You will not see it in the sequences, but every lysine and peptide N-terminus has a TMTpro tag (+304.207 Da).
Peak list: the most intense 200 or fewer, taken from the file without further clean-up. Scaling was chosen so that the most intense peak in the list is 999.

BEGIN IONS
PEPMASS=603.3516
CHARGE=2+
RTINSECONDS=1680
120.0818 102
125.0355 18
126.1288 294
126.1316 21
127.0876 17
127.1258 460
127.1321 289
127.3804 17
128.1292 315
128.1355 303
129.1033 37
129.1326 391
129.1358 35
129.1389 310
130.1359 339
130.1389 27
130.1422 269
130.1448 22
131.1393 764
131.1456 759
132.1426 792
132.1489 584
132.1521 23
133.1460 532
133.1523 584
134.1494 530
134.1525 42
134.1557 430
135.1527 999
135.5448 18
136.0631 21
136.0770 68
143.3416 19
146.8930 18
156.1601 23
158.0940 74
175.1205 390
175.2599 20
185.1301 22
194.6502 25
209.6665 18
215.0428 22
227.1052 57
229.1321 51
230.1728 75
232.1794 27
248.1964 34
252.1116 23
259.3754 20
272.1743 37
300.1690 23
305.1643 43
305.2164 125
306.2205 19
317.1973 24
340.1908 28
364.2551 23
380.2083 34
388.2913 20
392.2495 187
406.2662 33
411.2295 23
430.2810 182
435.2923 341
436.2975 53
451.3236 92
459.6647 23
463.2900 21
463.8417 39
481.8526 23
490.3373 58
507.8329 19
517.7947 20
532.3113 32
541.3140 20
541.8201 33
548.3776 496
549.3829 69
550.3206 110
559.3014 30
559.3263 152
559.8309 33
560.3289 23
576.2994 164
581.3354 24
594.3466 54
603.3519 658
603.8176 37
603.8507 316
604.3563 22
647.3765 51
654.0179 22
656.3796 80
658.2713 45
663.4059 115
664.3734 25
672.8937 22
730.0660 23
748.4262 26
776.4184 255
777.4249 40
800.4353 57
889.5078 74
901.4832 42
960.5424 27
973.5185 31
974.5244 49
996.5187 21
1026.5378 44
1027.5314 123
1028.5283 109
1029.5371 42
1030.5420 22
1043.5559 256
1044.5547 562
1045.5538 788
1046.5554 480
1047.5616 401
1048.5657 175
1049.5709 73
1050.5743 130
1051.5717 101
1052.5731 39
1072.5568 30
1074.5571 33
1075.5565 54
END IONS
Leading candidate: TGSPELAAR
ID confidence: firm
Molecular formula: C45[13C]7H89N13[15N]2O17
Theoretical neutral mass: 1204.6736 Da
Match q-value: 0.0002
Residues whose order the peaks leave open: none
Fragment ions:
175.1205,y(1)
317.1973,y(3)
430.2810,y(4)
559.3263,y(5)
656.3796,y(6)
800.4353,y(8)
406.2662,b(1)
463.2900,b(2)
550.3206,b(3)
647.3765,b(4)
776.4184,b(5)
889.5078,b(6)
960.5424,b(7)
158.0940,y(1)-NH3
229.1321,y(2)-NH3
300.1690,y(3)-NH3
541.3140,y(5)-H2O
532.3113,b(3)-H2O
435.2923,a(2)
748.4262,a(5)
594.3466,parent-H2O(2+)
603.3519,parent(2+)
340.1908,internal-PEL
411.2295,internal-PELA
305.2164,tag ion
126.1288,reporter ion
126.1316,reporter ion
127.1258,reporter ion
127.1321,reporter ion
128.1292,reporter ion
128.1355,reporter ion
129.1326,reporter ion
129.1358,reporter ion
129.1389,reporter ion
130.1359,reporter ion
130.1389,reporter ion
130.1422,reporter ion
130.1448,reporter ion
131.1393,reporter ion
131.1456,reporter ion
132.1426,reporter ion
132.1489,reporter ion
132.1521,reporter ion
133.1460,reporter ion
133.1523,reporter ion
134.1494,reporter ion
134.1525,reporter ion
134.1557,reporter ion
135.1527,reporter ion
306.2205,tag ion M+1
436.2975,a(2) M+1
560.3289,y(5) M+1
603.8507,parent(2+) M+1
604.3563,parent(2+) M+2
777.4249,b(5) M+1

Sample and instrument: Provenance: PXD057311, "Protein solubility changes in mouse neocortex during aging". This one is from Mus musculus. Conditions of this sample: run type: fraction series; material: neocortex; fraction: basic pH fraction 42. The enzyme used for digestion was trypsin. MS/MS on Orbitrap Exploris 480, fragmentation by HCD.